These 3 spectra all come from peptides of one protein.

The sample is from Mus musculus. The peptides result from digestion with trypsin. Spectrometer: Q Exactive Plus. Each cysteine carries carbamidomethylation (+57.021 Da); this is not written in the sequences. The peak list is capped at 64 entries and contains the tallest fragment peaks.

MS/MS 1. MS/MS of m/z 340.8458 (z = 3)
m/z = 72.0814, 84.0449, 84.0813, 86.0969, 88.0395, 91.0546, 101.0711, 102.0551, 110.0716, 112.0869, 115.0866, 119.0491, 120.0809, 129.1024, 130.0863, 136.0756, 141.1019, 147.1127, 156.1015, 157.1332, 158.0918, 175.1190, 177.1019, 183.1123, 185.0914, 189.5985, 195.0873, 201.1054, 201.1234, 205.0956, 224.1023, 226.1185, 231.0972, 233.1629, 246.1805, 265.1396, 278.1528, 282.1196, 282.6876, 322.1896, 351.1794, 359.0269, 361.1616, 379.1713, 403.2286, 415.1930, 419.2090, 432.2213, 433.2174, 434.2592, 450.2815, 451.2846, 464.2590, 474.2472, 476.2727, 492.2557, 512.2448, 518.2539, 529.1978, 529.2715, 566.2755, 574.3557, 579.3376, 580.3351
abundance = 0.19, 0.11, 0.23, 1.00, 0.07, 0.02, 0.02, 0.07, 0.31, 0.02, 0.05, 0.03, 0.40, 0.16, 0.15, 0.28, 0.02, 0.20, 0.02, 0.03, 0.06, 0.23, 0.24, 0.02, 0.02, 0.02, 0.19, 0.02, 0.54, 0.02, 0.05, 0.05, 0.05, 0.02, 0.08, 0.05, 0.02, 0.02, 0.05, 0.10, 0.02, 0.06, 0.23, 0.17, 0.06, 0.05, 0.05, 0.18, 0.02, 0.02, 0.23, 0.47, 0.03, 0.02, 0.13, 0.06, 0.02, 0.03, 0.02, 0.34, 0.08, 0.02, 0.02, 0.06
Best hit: HGPSLPQER (near certain, 99%)
Peak identities:
m/z 175.12: y1
m/z 432.22: y3
m/z 529.27: y4
m/z 265.14: y4++
m/z 195.09: b2
m/z 379.17: b4
m/z 492.26: b5
m/z 158.09: y1-NH3
m/z 415.19: y3-NH3
m/z 512.24: y4-NH3
m/z 361.16: b4-H2O
m/z 474.25: b5-H2O
m/z 351.18: a4
m/z 464.26: a5
m/z 84.04: Imm-E-H2O
m/z 86.10: Imm-L/I
m/z 101.07: Imm-Q
m/z 102.06: Imm-E
m/z 110.07: Imm-H
m/z 112.09: Imm-R-NH3

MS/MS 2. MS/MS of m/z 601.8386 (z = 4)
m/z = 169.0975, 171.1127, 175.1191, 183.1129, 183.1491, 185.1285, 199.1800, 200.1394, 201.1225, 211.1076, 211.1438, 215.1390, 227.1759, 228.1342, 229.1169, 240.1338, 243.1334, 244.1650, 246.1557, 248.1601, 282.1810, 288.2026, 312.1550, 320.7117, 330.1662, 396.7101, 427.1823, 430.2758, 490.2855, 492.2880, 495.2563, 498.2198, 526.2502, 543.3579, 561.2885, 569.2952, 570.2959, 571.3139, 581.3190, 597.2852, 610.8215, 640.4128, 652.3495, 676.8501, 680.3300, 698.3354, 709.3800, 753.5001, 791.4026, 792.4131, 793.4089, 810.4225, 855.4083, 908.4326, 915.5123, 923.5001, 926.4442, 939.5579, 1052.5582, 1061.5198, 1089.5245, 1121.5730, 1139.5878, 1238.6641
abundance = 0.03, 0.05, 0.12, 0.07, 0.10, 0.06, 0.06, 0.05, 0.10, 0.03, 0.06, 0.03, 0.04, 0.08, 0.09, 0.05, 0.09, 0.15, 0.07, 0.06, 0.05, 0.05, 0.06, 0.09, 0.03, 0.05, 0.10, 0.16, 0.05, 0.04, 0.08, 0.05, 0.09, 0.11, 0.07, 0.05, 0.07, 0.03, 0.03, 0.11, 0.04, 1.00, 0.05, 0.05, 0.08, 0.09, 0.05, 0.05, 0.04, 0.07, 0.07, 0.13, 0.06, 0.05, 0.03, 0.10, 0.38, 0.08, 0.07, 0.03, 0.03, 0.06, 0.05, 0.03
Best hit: RHLSSAGTIESVNLDAIPLAIAR (near certain, 99%)
Peak identities:
m/z 175.12: y1
m/z 246.16: y2
m/z 430.28: y4
m/z 543.36: y5
m/z 640.41: y6
m/z 320.71: y6++
m/z 753.50: y7
m/z 939.56: y9
m/z 581.32: b5
m/z 652.35: b6
m/z 709.38: b7
m/z 810.42: b8
m/z 923.50: b9
m/z 1052.56: b10
m/z 1139.59: b11
m/z 570.30: b11++
m/z 1238.66: b12
m/z 676.85: b13++
m/z 792.41: b8-H2O
m/z 793.41: b8-NH3
m/z 396.71: b8-H2O++
m/z 1121.57: b11-H2O
m/z 561.29: b11-H2O++
m/z 610.82: b12-H2O++
m/z 183.11: internal-LS-H2O
m/z 183.15: internal-IP-CO
m/z 185.13: internal-AI
m/z 200.14: internal-NL-CO
m/z 201.12: internal-LS
m/z 211.14: internal-IP
m/z 215.14: internal-TI
m/z 228.13: internal-NL
m/z 229.12: internal-LD
m/z 243.13: internal-IE
m/z 282.18: internal-AIP
m/z 312.16: internal-IES-H2O
m/z 330.17: internal-IES

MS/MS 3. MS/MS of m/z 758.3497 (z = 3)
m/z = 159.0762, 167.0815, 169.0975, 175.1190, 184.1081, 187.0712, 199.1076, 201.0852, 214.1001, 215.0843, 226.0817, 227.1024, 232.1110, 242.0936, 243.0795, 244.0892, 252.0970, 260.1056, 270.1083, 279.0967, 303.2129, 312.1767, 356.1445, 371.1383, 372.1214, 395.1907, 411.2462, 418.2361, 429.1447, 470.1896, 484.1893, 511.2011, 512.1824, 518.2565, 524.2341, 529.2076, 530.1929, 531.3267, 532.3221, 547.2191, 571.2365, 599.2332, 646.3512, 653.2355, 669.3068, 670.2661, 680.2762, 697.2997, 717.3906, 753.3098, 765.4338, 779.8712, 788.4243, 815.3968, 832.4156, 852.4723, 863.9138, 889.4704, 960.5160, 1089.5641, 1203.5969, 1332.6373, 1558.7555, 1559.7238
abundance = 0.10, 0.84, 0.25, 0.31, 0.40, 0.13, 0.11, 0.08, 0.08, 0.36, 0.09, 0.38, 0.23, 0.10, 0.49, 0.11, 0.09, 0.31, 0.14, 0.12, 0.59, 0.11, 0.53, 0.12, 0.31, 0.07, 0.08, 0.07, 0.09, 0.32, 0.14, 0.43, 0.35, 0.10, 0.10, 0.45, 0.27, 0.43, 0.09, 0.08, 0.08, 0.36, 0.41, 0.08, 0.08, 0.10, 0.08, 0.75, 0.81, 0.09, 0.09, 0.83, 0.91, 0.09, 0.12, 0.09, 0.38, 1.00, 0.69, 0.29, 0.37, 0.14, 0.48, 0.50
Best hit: QMEGTPAPEENEATAADIDRK (near certain, 99%)
Peak identities:
m/z 303.21: y2
m/z 418.24: y3
m/z 531.33: y4
m/z 646.35: y5
m/z 717.39: y6
m/z 788.42: y7
m/z 889.47: y8
m/z 960.52: y9
m/z 1089.56: y10
m/z 1203.60: y11
m/z 1332.64: y12
m/z 1558.76: y14
m/z 779.87: y14++
m/z 815.40: y15++
m/z 863.91: y16++
m/z 260.11: b2
m/z 547.22: b5
m/z 242.09: b2-H2O
m/z 243.08: b2-NH3
m/z 371.14: b3-H2O
m/z 372.12: b3-NH3
m/z 429.14: b4-NH3
m/z 529.21: b5-H2O
m/z 530.19: b5-NH3
m/z 697.30: b7-H2O
m/z 232.11: a2
m/z 159.08: internal-GT
m/z 169.10: internal-PA
m/z 187.07: internal-EG
m/z 199.11: internal-TP
m/z 201.09: internal-EA
m/z 227.10: internal-PE
m/z 356.14: internal-PEE
m/z 395.19: internal-PAPE
m/z 470.19: internal-PEEN
m/z 524.23: internal-PAPEE
m/z 599.23: internal-PEENE
m/z 670.27: internal-PEENEA

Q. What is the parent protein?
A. Capping protein-inhibiting regulator of actin dynamics (Cracd, Q5PR69).

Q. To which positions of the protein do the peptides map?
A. RHLSSAGTIESVNLDAIPLAIAR (129-151), QMEGTPAPEENEATAADIDRK (578-598), HGPSLPQER (963-971).

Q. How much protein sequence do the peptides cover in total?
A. Together they cover 53 out of 1291 residues (4%).